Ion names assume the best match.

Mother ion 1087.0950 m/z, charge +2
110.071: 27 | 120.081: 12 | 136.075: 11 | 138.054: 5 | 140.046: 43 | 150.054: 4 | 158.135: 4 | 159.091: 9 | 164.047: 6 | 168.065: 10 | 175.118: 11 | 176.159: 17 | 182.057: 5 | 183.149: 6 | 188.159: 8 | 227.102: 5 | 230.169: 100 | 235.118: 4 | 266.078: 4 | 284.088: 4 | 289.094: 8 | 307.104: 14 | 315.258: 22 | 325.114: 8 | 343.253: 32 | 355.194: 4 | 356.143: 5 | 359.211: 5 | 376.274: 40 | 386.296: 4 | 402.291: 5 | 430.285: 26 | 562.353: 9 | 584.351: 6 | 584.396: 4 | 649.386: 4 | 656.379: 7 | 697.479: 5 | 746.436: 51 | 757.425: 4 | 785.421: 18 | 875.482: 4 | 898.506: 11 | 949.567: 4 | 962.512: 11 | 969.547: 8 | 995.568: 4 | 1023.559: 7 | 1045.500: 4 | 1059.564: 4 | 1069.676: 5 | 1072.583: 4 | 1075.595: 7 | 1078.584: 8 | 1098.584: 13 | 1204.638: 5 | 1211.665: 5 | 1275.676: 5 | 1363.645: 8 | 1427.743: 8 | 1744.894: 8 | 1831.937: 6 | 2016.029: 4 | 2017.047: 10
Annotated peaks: {"376.274": "y1", "562.353": "y2", "649.386": "y3", "746.436": "y4", "875.482": "y5", "962.512": "y6", "1075.595": "y7", "1204.638": "y8", "1275.676": "y9", "343.253": "b1", "430.285": "b2", "656.379": "b4", "785.421": "b5", "898.506": "b6", "969.547": "b7", "1098.584": "b8", "1211.665": "b9", "1427.743": "b11", "315.258": "a1", "402.291": "a2", "757.425": "a5", "1078.584": "precursor-NH3 2+", "227.102": "int PE", "356.143": "int PEE", "159.091": "imm. W", "230.169": "whole tag"}
Matches:
  [TMT6plex]-ISPEELAELSEPSWK[TMT6plex], very high
Mods: a TMT 6/10/11-plex tag on the N-terminus and a TMT 6/10/11-plex tag on K15; Formula: C93[13C]8H159N19[15N]2O31; Calculated monoisotopic mass: 2172.1720 Da; Precursor mass error: +1.6 ppm; Protein: Calponin-homology (CH) domain-containing protein (NEMVEDRAFT_v1g211305, A7SF38); Position in protein: 2610-2624

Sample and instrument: Organism of origin: Nematostella vectensis. Conditions of this sample: material: decellularized mesoglea (extracellular matrix). The proteins had been digested by trypsin. Mass spectrometer used: Q Exactive.